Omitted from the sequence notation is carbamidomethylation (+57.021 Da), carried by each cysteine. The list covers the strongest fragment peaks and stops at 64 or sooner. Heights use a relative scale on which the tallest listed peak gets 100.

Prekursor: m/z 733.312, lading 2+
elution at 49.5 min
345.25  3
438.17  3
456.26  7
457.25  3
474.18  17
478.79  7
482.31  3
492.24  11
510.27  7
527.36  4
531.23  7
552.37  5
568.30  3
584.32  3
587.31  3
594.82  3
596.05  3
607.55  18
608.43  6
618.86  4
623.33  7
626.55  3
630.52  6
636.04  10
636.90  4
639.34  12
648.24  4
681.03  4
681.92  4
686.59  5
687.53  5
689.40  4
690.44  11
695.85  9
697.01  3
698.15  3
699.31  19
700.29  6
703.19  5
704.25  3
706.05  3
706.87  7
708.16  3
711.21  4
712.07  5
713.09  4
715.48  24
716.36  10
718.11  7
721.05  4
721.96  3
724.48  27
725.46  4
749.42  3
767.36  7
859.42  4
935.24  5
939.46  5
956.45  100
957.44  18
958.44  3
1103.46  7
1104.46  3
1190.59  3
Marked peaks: 474.18 y4, 531.23 y5 +G, 699.31 y7 +PA, 859.42 y8 +C, 956.45 y9 +P, 1103.46 y10 +F, 1190.59 y11 +S, 510.27 b5, 767.36 b7 +PC, 695.85 b13^2, 456.26 y4-18, 584.32 y6-18, 939.46 y9-17, 345.25 b4-18, 492.24 b5-18, 482.31 a5, 724.48 prec-18^2, 700.29 y7 M+1, 957.44 y9 M+1, 1104.46 y10 M+1
Matches: {"STSSFPCPAGHFNG": 0.99}
Modifications: only the fixed ones
Formula: C63H88N18O21S
Theoretical neutral mass: 1464.6092 Da
Bond coverage: 8 of 13
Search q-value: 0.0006
Organism: Homo sapiens
Residues whose order the peaks leave open: S1-S3, P8-A9, H11-N13

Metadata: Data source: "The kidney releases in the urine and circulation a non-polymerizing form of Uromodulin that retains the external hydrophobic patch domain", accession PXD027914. In terms of species, the sample is from Homo sapiens. The sample: method: Orbitrap Fusion Lumos, trypsin digest, CID. The sample was digested using trypsin. Method used for fragmentation: CID. Fragment m/z values are accurate only to about 0.5.